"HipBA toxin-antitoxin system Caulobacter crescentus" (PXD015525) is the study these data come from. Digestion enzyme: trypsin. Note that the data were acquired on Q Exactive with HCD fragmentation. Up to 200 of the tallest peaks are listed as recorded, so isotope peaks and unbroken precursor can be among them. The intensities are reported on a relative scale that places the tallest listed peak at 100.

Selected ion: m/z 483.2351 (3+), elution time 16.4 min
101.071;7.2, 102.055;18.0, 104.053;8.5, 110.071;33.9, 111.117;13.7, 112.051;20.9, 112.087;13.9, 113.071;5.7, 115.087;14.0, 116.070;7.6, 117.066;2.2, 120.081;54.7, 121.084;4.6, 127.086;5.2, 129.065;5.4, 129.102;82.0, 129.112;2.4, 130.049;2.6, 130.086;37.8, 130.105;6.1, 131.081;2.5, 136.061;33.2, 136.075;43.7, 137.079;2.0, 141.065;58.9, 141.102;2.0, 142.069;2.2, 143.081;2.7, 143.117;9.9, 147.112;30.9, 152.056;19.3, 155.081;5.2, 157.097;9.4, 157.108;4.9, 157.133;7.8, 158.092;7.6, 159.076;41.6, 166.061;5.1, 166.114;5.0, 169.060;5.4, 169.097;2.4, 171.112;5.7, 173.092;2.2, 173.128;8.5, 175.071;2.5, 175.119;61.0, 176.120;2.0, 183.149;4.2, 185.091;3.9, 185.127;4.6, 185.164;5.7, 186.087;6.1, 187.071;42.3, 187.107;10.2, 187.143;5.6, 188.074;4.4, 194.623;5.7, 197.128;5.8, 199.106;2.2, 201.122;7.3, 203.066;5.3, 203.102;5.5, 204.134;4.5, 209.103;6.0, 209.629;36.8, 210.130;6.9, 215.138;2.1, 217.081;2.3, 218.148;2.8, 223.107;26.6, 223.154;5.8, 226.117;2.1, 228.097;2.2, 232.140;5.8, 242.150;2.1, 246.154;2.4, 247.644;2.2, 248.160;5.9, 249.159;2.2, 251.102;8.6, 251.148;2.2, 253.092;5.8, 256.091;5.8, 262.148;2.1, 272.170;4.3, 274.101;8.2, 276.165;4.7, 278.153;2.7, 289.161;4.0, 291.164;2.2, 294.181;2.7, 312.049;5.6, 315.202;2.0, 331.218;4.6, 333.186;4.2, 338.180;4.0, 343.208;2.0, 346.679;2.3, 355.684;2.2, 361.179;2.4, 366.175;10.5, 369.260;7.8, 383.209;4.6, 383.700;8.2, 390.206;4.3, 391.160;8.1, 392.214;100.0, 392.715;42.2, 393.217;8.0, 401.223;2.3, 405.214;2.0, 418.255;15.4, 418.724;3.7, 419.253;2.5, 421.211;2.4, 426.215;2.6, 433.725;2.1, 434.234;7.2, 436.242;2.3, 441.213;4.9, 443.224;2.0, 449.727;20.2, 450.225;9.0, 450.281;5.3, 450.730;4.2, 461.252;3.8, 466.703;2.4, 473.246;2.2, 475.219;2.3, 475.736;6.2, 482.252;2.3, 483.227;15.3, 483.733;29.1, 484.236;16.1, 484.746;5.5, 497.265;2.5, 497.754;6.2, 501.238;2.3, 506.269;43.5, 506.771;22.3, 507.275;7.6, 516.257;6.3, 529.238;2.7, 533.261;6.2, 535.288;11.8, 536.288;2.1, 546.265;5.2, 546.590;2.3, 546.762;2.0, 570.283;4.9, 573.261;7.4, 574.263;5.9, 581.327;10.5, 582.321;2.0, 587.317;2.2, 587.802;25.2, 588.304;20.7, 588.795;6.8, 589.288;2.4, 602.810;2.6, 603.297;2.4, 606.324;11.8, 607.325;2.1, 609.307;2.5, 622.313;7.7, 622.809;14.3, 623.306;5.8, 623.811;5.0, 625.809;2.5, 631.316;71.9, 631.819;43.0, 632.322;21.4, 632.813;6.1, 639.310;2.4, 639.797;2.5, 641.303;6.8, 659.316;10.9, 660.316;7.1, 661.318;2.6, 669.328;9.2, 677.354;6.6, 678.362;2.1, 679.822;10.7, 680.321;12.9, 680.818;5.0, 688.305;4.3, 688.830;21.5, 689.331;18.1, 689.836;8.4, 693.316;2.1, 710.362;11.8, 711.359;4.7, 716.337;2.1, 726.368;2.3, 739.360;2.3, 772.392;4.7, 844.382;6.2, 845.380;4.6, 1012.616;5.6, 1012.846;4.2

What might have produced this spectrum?
#1 ADSYIDHIDSRR - near certain, 99%

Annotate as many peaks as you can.
110.071 = Imm-H, 112.087 = Imm-R-NH3, 129.112 = Imm-R, 136.075 = Imm-Y, 137.079 = Imm-Y M+1, 157.108 = y1-H2O+, 158.092 = y1-NH3+, 159.076 = a2+, 166.114 = y2++, 169.060 = b2-H2O+, 175.071 = int(DS-CO), 175.119 = y1+, 176.120 = y1+ M+1, 187.071 = b2+, 188.074 = b2+ M+1, 203.066 = int(DS), 209.629 = y3++, 210.130 = y3++ M+1, 223.107 = int(SY-CO), 223.154 = int(HI-CO), 251.102 = int(SY), 251.148 = int(HI), 253.092 = int(DH), 256.091 = b3-H2O+, 274.101 = b3+, 331.218 = y2+, 366.175 = int(IDH), 383.209 = y6-H2O++, 383.700 = y6-NH3++, 392.214 = y6++, 392.715 = y6++ M+1, 393.217 = y6++ M+2, 401.223 = y3-NH3+, 418.255 = y3+, 421.211 = y10+++, 441.213 = y7-NH3++, 449.727 = y7++, 450.225 = y7++ M+1, 450.730 = y7++ M+2, 497.265 = y8-H2O++, 497.754 = y8-NH3++, 506.269 = y8++, 506.771 = y8++ M+1, 507.275 = y8++ M+2, 529.238 = int(YIDH), 587.802 = y9++, 588.304 = y9++ M+1, 622.313 = y10-H2O++, 622.809 = y10-NH3++, 623.306 = y10-NH3++ M+1, 623.811 = y10-NH3++ M+2, 631.316 = y10++, 631.819 = y10++ M+1, 632.322 = y10++ M+2, 679.822 = y11-H2O++, 680.321 = y11-NH3++, 680.818 = y11-NH3++ M+1, 688.830 = y11++, 689.331 = y11++ M+1, 689.836 = y11++ M+2